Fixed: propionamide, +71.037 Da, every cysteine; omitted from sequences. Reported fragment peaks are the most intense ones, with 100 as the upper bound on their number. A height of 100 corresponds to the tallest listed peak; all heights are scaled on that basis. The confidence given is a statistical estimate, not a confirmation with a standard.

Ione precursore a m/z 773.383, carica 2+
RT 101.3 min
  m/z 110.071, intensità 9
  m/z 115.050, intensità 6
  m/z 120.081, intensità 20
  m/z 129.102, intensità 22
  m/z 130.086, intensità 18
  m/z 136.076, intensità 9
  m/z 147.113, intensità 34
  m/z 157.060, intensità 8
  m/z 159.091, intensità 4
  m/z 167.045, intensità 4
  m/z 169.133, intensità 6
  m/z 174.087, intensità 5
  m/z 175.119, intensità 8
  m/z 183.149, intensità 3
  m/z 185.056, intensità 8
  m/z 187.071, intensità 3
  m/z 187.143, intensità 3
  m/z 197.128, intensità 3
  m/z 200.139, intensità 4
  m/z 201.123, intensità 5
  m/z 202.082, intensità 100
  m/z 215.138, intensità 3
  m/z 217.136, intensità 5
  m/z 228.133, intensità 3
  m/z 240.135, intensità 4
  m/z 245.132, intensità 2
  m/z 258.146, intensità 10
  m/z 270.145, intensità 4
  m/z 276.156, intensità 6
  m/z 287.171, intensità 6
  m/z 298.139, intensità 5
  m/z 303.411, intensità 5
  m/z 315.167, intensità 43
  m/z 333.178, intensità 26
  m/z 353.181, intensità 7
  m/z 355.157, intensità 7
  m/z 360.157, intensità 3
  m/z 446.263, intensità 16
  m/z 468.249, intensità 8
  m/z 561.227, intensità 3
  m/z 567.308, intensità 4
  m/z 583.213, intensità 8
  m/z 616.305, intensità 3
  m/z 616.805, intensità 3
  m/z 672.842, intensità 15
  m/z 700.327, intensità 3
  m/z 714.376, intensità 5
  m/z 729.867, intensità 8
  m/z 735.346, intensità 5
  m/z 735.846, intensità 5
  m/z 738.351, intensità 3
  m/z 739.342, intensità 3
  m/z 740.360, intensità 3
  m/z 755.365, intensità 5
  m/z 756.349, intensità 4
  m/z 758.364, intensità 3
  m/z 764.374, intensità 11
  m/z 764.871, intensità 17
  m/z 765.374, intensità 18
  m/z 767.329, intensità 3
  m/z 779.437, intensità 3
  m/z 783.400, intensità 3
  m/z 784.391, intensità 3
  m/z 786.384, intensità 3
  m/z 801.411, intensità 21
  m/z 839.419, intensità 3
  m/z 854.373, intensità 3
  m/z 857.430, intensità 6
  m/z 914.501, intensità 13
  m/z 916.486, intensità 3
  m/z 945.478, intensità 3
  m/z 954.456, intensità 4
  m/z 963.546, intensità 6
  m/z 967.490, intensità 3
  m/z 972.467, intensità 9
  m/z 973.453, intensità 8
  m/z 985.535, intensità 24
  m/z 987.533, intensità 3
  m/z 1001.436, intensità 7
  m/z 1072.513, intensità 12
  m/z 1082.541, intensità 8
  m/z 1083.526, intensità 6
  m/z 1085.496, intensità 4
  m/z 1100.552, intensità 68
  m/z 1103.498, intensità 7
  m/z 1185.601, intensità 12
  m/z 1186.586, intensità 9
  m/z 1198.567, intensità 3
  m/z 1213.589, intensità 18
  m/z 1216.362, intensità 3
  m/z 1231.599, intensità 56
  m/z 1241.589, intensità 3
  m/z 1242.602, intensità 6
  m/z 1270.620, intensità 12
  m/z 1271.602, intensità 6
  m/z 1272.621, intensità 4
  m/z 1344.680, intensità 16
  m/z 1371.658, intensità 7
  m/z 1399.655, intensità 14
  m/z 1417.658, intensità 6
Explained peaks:
147.113,y1
276.156,y2
333.178,y3
446.263,y4
779.437,y7
963.546,y9
1100.552,y10
1231.599,y11
616.305,y11++
1344.680,y12
672.842,y12++
729.867,y13++
202.082,b2
315.167,b3
583.213,b5
767.329,b7
854.373,b8
1001.436,b9
1213.589,b11
1270.620,b12
1399.655,b13
129.102,y1-H2O
130.086,y1-NH3
258.146,y2-H2O
1082.541,y10-H2O
1083.526,y10-NH3
185.056,b2-NH3
298.139,b3-NH3
174.087,a2
287.171,a3
739.342,a7
1185.601,a11
1371.658,a13
764.374,parent-H2O++
764.871,parent-NH3++
187.071,internal GE
200.139,internal NL-CO
201.123,internal IS
217.136,internal LM-CO
228.133,internal NL
245.132,internal LM
120.081,imm F
616.805,y11++ isotope
765.374,parent-NH3++ isotope
Putative peptide: SNLMDAISFVLGEK and a sodium ion in place of a proton (+21.982 Da), position not fixed by the fragments
Confidence in the match: 90%
Other candidates: -

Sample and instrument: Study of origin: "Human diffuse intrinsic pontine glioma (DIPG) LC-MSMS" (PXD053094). The sample is from Homo sapiens. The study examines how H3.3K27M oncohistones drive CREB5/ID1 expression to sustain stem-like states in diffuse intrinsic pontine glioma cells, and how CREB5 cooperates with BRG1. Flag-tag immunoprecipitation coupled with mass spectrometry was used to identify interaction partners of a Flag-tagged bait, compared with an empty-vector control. The peptides result from digestion with trypsin. Fragment spectra were generated by HCD and measured on Q Exactive HF.